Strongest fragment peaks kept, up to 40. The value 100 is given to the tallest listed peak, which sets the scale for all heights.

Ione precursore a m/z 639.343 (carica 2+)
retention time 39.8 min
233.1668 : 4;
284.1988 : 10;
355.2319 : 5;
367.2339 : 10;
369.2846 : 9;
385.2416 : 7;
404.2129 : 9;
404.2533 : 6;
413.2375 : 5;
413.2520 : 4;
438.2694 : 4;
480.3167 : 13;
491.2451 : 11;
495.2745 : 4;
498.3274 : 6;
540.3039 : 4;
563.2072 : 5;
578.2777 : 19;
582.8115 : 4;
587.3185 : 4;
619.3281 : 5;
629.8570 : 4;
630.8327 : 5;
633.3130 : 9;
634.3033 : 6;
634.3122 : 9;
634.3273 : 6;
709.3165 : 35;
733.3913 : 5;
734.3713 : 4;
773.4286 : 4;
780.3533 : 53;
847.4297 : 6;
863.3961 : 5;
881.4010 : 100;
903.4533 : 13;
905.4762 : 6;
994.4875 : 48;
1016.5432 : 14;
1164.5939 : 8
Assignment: IGIITAMSSEQK
Match confidence: very high
Elemental formula: C54H96N14O19S
Bonds covered: 8 of 11
Observed mass: 1276.671 Da
Fragment annotation: 284.1988 b3 | 385.2416 internal GIIT | 404.2129 y3 | 480.3167 b5-H2O | 491.2451 y4 | 498.3274 b5 | 578.2777 y5 | 630.8327 p-NH3 2+ | 709.3165 y6 | 780.3533 y7 | 863.3961 y8-H2O | 881.4010 y8 | 994.4875 y9 | 1164.5939 y11

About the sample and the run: The sample under study is from Phocaeicola dorei CL02T00C15. Sample details: strain: CL02T00C15; medium: SAB+ broth. Digestion was done with trypsin. These spectra were measured on timsTOF Pro.